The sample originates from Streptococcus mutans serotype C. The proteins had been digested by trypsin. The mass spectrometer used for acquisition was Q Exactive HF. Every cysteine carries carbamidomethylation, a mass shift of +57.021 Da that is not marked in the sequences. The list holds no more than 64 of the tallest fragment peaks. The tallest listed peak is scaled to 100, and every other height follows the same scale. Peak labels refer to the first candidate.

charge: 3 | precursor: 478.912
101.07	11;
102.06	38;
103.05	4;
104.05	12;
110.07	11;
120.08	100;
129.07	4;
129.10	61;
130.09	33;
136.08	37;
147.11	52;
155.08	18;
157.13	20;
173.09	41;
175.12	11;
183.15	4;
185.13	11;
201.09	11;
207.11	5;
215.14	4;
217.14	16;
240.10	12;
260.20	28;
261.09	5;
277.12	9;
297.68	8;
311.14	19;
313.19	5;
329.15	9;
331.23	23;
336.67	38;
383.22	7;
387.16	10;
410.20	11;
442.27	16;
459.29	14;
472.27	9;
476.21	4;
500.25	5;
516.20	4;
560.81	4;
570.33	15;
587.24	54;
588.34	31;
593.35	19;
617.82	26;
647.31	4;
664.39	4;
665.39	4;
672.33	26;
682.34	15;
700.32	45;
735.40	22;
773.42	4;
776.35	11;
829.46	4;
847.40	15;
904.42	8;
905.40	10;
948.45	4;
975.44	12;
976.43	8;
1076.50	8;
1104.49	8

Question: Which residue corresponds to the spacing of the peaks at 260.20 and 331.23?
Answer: The separation is 71.03, consistent with alanine (A) at residue mass 71.04.

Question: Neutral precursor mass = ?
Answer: Taking the proton mass 1.00728 off the m/z and then multiplying by 3 gives 1433.714 Da.

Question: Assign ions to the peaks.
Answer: 147.11 = y1+, 260.20 = y2+, 331.23 = y3+, 459.29 = y4+, 588.34 = y5+, 735.40 = y6+, 617.82 = y10++, 682.34 = y11++, 201.09 = b2+, 587.24 = b5+, 700.32 = b6+, 847.40 = b7+, 976.43 = b8+, 1104.49 = b9+, 129.10 = y1-H2O+, 130.09 = y1-NH3+, 442.27 = y4-NH3+, 570.33 = y5-H2O+, 173.09 = a2+, 672.33 = a6+, 1076.50 = a9+, 157.13 = internal AL-CO, 185.13 = internal AL, 277.12 = internal FE, 311.14 = internal EQA-H2O, 313.19 = internal QAL, 329.15 = internal EQA, 387.16 = internal DRD, 476.21 = internal FEQA, 500.25 = internal DRDL, 516.20 = internal EDRD, 101.07 = Imm-Q, 102.06 = Imm-E, 120.08 = Imm-F

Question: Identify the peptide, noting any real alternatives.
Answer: AEDRDLFEQALK
ID confidence: secure
Alternative assignments: none found